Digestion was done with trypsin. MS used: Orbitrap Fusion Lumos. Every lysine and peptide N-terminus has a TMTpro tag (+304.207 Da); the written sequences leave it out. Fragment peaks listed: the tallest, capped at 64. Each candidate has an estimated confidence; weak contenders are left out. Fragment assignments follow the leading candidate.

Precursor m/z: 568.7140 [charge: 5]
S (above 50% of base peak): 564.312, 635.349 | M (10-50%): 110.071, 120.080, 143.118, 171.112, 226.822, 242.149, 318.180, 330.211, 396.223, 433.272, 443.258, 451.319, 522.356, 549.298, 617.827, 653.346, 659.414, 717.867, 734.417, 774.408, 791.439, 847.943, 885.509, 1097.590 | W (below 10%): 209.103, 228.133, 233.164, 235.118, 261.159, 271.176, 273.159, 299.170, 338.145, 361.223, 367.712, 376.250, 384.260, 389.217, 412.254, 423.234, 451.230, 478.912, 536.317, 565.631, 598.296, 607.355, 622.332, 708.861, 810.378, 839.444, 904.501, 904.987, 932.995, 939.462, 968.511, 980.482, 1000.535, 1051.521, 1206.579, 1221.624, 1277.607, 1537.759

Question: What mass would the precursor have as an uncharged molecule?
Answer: The calculation (m/z − 1.00728) × 5 returns 2838.534 Da.

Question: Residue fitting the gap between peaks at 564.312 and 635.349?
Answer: Spacing 71.037 -> alanine (A), residue mass 71.037.

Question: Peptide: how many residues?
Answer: It contains 22 residues.

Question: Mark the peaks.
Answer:
451.319 y1
522.356 y2
659.414 y3
330.211 y3++
885.509 y5
443.258 y5++
1000.535 y6
1097.590 y7
549.298 y7++
617.827 y8++
653.346 y9++
717.867 y10++
478.912 y10+++
774.408 y11++
847.943 y12++
565.631 y12+++
932.995 y14++
622.332 y14+++
968.511 y15++
376.250 b1
433.272 b2
564.312 b3
635.349 b4
734.417 b5
791.439 b6
708.861 y10-H2O++
536.317 a3
607.355 a4
143.118 internal AV-CO
171.112 internal AV
209.103 internal AH
228.133 internal AVG
233.164 internal LF-CO
235.118 internal HP
242.149 internal GLA
261.159 internal LF
299.170 internal GLAG
318.180 internal GLF
338.145 internal EAH
389.217 internal AGLF
451.230 internal IEAH
110.071 immonium H
120.080 immonium F

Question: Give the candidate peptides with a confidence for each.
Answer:
1) AGMAVGLAGLFIEAHPDPEHAK: firm

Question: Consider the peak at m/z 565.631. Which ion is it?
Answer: m/z 565.631 is assigned as y12+++, that is, the last 12 residues (FIEAHPDPEHAK), charge 3+.

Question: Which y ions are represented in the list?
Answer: y1, y2, y3, y5, y6, y7, y8, y9, y10, y11, y12, y14 and y15.